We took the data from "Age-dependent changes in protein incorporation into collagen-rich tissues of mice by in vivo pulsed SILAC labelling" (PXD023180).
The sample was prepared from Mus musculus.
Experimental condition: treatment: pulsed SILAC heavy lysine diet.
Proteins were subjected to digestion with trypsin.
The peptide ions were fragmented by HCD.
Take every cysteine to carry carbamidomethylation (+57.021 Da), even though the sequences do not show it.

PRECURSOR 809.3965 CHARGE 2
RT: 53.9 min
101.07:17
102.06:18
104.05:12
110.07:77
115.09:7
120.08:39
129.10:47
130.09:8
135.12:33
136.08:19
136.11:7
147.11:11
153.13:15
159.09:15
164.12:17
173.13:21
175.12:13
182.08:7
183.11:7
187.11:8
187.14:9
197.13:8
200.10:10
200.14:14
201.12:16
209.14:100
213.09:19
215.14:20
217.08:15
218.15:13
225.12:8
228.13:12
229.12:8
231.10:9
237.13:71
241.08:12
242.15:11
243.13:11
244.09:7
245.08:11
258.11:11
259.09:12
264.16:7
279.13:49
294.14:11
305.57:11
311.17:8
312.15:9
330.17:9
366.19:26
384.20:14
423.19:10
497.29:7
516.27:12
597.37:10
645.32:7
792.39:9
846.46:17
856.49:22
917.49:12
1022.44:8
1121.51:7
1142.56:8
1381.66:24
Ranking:
1. HVFIVDDFESFEK[Label:13C(6)]: secure, 99%
PTMs: a heavy SILAC label on K13 | Chemical formula: C70[13C]6H106N16O23 | Explained intensity: 44% | From protein: Collagen alpha-1(XII) chain (Col12a1, Q60847) | Residues: 2481-2493 | Neutral mass: 1616.778 Da | Order not fixed by the main ion series: H1-V2, S10-E12
Interpreted peaks: 153.13 = y(1), 516.27 = y(4), 645.32 = y(5), 792.39 = y(6), 1022.44 = y(8), 1121.51 = y(9), 1381.66 = y(11), 237.13 = b(2), 384.20 = b(3), 497.29 = b(4), 135.12 = y(1)-18, 136.11 = y(1)-17, 264.16 = y(2)-18, 366.19 = b(3)-18, 209.14 = a(2), 102.06 = imm(E), 110.07 = imm(H), 120.08 = imm(F)